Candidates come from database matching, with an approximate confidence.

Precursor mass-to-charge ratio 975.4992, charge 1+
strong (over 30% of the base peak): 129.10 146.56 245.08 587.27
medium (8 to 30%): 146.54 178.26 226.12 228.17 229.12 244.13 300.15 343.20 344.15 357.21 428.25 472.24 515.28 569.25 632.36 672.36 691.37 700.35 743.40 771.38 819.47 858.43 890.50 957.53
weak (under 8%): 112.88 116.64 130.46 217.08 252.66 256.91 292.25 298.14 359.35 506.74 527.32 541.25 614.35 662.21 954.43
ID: DEVKDLASV [high, 99%]
Molecular formula: C41H70N10O17 | Theoretical neutral mass: 974.4920 Da | Precursor mass error: -0.1 ppm | Protein: Probable ATP-dependent RNA helicase DDX27 (DDX27, Q96GQ7) | Taxon: Homo sapiens | Neutral mass: 974.492 Da | Residues whose order the peaks leave open: D1-E2, S8-V9
Marked peaks: 632.36 -> y(6), 245.08 -> b(2), 344.15 -> b(3), 472.24 -> b(4), 587.27 -> b(5), 700.35 -> b(6), 771.38 -> b(7), 614.35 -> y(6)-H2O, 569.25 -> b(5)-H2O, 217.08 -> a(2), 672.36 -> a(6), 228.17 -> internal-VK, 229.12 -> internal-EV, 244.13 -> internal-KD, 300.15 -> internal-DLA, 343.20 -> internal-VKD, 357.21 -> internal-EVK, 428.25 -> internal-KDLA

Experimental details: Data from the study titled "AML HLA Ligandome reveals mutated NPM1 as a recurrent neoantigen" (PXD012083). Taxonomy: Homo sapiens. The sample: clinical group: acute myeloid leukemia; extract: HLA-bound peptides (immunoprecipitation). No protease digestion was performed before the peptides were measured. The technique used to fragment the peptides was HCD.